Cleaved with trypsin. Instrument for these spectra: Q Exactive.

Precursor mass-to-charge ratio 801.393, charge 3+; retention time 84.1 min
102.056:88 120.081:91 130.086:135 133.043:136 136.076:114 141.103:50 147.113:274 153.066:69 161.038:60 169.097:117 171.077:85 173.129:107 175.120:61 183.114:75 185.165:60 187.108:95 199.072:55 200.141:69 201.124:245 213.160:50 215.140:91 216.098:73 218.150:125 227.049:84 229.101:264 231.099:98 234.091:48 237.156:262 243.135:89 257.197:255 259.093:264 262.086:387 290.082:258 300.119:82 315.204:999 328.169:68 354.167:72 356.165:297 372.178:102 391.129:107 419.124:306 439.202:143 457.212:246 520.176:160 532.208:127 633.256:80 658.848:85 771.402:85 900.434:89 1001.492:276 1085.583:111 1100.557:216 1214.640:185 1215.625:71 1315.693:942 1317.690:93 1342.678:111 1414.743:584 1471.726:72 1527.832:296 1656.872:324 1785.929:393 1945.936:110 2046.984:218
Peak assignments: y3 315.204, y11 1315.693, y12 1414.743, y15 1785.929, int. TC[Carbamidomethyl] 262.086, y14 1656.872, int. C[Carbamidomethyl]EE 419.124, b3 356.165, y13 1527.832, y1 147.113, a2 229.101, int. EE 259.093, int. C[Carbamidomethyl]E 290.082, b4 457.212, y2-NH3 201.124, y17 2046.984, y10 1214.640, b4-H2O 439.202, imm(C(cam)) 133.043, y1-NH3 130.086, int. C[Carbamidomethyl]EEL 532.208, y2 218.150, int. PA 169.097, y9 1085.583, y16 1945.936, int. TC[Carbamidomethyl]E 391.129, int. EEL 372.178, int. TE 231.099, int. EL-CO 215.140, int. EL 243.135, imm(E) 102.056, int. EEL-H2O 354.167, y2-H2O 200.141, a3 328.169, int. IV-CO 185.165, int. IV 213.160, int. PA-CO 141.103, int. TC[Carbamidomethyl]-CO 234.091
Assignment: C[Pyro-carbamidomethyl]IVTC[Carbamidomethyl]EELVTEEEIRKDPAK
Estimated probability: 70%
Other candidates: n/a
Measured neutral mass: 2401.157 Da